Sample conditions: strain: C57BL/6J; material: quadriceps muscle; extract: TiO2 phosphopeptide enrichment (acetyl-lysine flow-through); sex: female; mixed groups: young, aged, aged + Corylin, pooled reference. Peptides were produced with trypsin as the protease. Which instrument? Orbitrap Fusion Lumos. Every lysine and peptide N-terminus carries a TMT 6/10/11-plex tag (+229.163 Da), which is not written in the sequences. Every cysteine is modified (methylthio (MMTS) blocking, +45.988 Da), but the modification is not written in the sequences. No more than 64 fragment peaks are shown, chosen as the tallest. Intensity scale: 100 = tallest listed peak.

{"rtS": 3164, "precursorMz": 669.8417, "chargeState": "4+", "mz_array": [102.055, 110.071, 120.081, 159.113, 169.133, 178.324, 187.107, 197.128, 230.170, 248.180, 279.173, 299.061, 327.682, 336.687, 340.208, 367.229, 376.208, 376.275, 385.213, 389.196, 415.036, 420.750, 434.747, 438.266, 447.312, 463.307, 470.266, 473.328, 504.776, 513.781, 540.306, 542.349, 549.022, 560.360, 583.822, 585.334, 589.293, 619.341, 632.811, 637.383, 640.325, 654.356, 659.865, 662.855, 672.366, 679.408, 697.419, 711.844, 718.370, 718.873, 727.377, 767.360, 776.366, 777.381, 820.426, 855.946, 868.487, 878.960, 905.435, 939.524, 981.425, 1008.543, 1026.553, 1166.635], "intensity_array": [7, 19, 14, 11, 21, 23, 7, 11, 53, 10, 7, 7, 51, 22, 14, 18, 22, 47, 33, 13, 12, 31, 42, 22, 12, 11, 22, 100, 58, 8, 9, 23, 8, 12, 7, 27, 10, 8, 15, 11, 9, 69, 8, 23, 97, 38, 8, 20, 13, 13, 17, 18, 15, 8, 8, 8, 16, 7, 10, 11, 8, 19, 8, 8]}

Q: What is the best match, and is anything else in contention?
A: HAFSPVASVESASGETLHS(ph)PK - confident

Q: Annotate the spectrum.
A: 473.33 is y2 | 672.37 is b4 | 654.36 is b4-H2O | 504.78 is b8-H2O(2+) | 230.17 is whole tag | 327.68 is b4-H2O(2+) | 376.28 is y1 | 434.75 is b6(2+) | 679.41 is y4-H3PO4 | 385.21 is b5(2+) | 585.33 is b3 | 662.86 is y11-H3PO4(2+) | 542.35 is y3-H3PO4 | 336.69 is b4(2+) | 376.21 is b5-H2O(2+) | 438.27 is b2 | 470.27 is b7(2+) | 169.13 is int(PV-CO) | 711.84 is y11(2+) | 110.07 is immonium H | 1008.54 is b8-H2O | 767.36 is y12-H2O(2+) | 367.23 is b1 | 727.38 is y12-H3PO4(2+) | 868.49 is b6 | 776.37 is y12(2+) | 632.81 is y9(2+) | 340.21 is y4-H3PO4(2+) | 120.08 is immonium F | 389.20 is y4(2+) | 159.11 is int(SV-CO) | 939.52 is b7 | 197.13 is int(PV) | 589.29 is y8(2+) | 540.31 is y8-H3PO4(2+) | 640.33 is y3 | 513.78 is b8(2+) | 1166.64 is y9-H3PO4 | 1026.55 is b8 | 619.34 is y10-H3PO4(2+) | 820.43 is y14-H3PO4(2+) | 855.95 is y15-H3PO4(2+) | 777.38 is y4 | 583.82 is y9-H3PO4(2+) | 102.06 is immonium E | 187.11 is int(SV)

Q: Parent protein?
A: Alpha-2-HS-glycoprotein (Ahsg, P29699), residues 302 to 322.

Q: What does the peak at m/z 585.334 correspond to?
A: You are looking at b3 at m/z 585.334, which corresponds to the first 3 residues (HAF), charge 1+.

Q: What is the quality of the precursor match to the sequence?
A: Error in ppm: +0.6 (calculated m/z 669.8413).

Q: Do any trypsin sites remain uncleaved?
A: None were missed.